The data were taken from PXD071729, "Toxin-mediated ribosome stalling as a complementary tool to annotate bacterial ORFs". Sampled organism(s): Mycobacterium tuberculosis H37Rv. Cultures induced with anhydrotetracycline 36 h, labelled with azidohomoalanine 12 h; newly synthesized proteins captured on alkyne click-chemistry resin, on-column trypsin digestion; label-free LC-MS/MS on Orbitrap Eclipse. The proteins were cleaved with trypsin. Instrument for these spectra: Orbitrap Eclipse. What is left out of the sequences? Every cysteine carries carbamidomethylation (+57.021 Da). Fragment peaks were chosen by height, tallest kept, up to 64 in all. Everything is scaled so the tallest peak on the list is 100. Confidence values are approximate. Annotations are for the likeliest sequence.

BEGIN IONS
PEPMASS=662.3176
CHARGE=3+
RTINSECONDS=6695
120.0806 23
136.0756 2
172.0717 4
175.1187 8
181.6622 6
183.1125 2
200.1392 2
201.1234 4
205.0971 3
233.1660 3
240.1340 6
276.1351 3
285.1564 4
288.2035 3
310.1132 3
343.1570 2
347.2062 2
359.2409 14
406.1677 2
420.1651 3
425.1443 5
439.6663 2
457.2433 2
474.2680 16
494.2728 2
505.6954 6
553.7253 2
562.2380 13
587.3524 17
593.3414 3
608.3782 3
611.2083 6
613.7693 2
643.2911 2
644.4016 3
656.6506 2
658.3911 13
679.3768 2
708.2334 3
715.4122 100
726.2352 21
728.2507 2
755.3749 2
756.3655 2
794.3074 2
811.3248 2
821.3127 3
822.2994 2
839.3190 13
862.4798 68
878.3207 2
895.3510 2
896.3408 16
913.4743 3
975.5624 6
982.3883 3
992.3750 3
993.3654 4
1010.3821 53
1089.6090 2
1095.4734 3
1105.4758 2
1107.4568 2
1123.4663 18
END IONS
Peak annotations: 175.1187 -> y1+ +R, 288.2035 -> y2+ +L, 359.2409 -> y3+ +A, 474.2680 -> y4+ +D, 587.3524 -> y5+ +L, 658.3911 -> y6+ +A, 715.4122 -> y7+ +G, 862.4798 -> y8+ +F, 975.5624 -> y9+ +L, 1089.6090 -> y10+ +N, 310.1132 -> b3+ +DGH, 425.1443 -> b4+ +D, 611.2083 -> b6+ +GE, 726.2352 -> b7+ +D, 839.3190 -> b8+ +L, 420.1651 -> b8++, 896.3408 -> b9+ +G, 1010.3821 -> b10+ +N, 505.6954 -> b10++, 1123.4663 -> b11+ +L, 562.2380 -> b11++, 457.2433 -> y4-NH3+, 821.3127 -> b8-H2O+, 439.6663 -> b9-H2O++, 992.3750 -> b10-H2O+, 993.3654 -> b10-NH3+, 553.7253 -> b11-NH3++, 811.3248 -> a8+, 982.3883 -> a10+, 1095.4734 -> a11+, 172.0717 -> internal GN, 205.0971 -> internal FG, 276.1351 -> internal FGA, 285.1564 -> internal LGN, 120.0806 -> F immonium
ID: DGHDGEDLGNLFGALDALR
Match confidence: secure, 99%
Mods: none
Elemental formula: C84H129N25O31
Calculated mass: 1983.9286 Da
Error: +1.2 ppm
Matched intensity: 86%
Cleavages seen: 15 of 18
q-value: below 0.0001
Source protein: Probable respiratory nitrate reductase (Beta chain) NarH (narH, O06560)
Residues: 370-388
Species: Mycobacterium tuberculosis
Residues the ladder does not order: D1-H3, G5-E6